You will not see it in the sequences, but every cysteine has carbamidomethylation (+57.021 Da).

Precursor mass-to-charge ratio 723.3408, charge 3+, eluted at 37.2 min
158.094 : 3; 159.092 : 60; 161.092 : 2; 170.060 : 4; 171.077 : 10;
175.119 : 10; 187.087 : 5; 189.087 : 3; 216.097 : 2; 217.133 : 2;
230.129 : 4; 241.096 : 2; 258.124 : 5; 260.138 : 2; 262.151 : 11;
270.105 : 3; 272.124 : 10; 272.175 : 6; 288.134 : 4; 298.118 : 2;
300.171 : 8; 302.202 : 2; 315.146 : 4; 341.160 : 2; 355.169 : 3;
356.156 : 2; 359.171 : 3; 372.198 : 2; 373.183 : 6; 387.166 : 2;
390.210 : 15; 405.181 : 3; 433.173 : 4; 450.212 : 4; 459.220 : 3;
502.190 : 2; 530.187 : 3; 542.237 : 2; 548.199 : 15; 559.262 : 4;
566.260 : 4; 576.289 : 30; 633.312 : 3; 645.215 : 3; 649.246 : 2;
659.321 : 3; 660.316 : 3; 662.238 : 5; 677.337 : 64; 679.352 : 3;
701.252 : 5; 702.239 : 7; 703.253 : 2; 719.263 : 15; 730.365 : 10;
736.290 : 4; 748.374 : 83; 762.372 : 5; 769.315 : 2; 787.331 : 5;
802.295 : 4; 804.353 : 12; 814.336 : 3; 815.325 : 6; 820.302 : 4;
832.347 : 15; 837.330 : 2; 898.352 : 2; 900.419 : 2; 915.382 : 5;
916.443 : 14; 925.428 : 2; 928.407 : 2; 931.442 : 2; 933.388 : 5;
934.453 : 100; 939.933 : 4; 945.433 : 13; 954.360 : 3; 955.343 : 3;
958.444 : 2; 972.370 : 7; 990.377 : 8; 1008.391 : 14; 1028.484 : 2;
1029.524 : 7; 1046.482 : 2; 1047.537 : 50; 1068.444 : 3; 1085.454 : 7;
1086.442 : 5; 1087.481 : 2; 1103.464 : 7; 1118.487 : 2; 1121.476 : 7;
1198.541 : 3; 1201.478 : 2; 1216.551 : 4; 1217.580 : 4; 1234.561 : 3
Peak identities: 175.119: y1 +R, 262.151: y2 +S, 390.210: y3 +Q, 576.289: y4 +W, 677.337: y5 +T, 748.374: y6 +A, 934.453: y7 +W, 1047.537: y8 +I, 189.087: b2 +TS, 837.330: b8, 1008.391: b10 +NG, 1121.476: b11 +I, 1234.561: b12 +I, 158.094: y1-NH3, 372.198: y3-H2O, 373.183: y3-NH3, 559.262: y4-NH3, 659.321: y5-H2O, 660.316: y5-NH3, 730.365: y6-H2O, 916.443: y7-H2O, 459.220: y7-NH3²⁺, 1029.524: y8-H2O, 171.077: b2-H2O, 272.124: b3-H2O, 820.302: b8-NH3, 990.377: b10-H2O, 1103.464: b11-H2O, 1216.551: b12-H2O, 161.092: a2, 216.097: internal QS, 230.129: internal WA-CO, 258.124: internal WA, 260.138: internal TW-CO, 272.175: internal IW-CO, 288.134: internal TW, 300.171: internal IW, 315.146: internal WQ, 341.160: internal WAT-H2O, 359.171: internal WAT, 433.173: internal PN(deam)GY, 548.199: internal PN(deam)GYD, 662.238: internal PN(deam)GYDN, 159.092: imm. W
Best candidate: TSTPN(deam)GYDNGIIWATWQSR 85%; TSTPNGYDN(deam)GIIWATWQSR 5%
Same sequence; the site is what is uncertain.
Modifications: deamidation on N5; Formula: C96H138N26O32; Monoisotopic mass: 2166.9970 Da; Explained intensity: 74%; Cleavages seen: 11 of 18; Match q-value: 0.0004; Residues the ladder does not order: T1-S2, T3-D8, N9-G10

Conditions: The sample was obtained from Ursus arctos arctos. EDTA plasma denatured with deoxycholate, reduced, alkylated, 50K MWCO filtration, permeate trypsin digested, StageTip desalted; nanoLC (C18, 60 min gradient) Q Exactive HF, data-dependent top-20 HCD, positive mode. Experimental condition: material: blood plasma (EDTA); extract: 50K MWCO filter permeate. Proteolytic enzyme: trypsin. Instrument and fragmentation method: Q Exactive HF, HCD.